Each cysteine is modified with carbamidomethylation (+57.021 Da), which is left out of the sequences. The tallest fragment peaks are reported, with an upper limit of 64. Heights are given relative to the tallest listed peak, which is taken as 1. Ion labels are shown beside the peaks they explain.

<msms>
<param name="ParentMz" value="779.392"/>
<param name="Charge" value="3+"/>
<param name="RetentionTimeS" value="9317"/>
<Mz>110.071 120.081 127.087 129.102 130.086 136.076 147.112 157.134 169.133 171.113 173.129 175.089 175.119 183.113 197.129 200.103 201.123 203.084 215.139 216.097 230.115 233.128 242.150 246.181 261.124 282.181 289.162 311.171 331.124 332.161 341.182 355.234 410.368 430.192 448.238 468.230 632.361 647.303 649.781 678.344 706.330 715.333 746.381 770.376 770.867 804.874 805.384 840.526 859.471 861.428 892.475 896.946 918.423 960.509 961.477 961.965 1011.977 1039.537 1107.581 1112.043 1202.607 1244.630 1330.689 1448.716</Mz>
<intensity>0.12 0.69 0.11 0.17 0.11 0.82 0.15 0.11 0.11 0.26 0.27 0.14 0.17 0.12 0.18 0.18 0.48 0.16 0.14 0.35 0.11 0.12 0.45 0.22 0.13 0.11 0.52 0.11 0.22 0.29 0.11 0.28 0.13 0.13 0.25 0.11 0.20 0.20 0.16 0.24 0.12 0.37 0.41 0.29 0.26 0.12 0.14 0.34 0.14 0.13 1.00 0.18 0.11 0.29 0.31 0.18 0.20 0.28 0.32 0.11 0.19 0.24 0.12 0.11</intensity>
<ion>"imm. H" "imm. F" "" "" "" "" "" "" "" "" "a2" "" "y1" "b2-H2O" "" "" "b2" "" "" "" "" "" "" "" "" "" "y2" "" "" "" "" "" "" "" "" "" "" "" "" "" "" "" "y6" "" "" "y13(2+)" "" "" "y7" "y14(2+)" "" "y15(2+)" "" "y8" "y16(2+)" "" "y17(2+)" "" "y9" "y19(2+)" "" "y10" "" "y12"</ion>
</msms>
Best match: ISLTEALCGFHFTITQLDNR
Confidence: 99%
Molecular formula: C103H162N28O32S | Theoretical neutral mass: 2335.1631 Da | Matched intensity: 33% | Bond coverage: 15 of 19 | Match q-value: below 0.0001 | From protein: Uncharacterized protein (DPMN_175636, A0A9D4IHF7) | Neutral mass: 2335.154 Da | Residues the ladder does not order: G9-F10, T15-D18

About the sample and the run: The sample comes from Dreissena rostriformis bugensis. Sample details: material: digestive gland. Proteins were proteolysed with trypsin. Mass spectrometer: Q Exactive HF-X.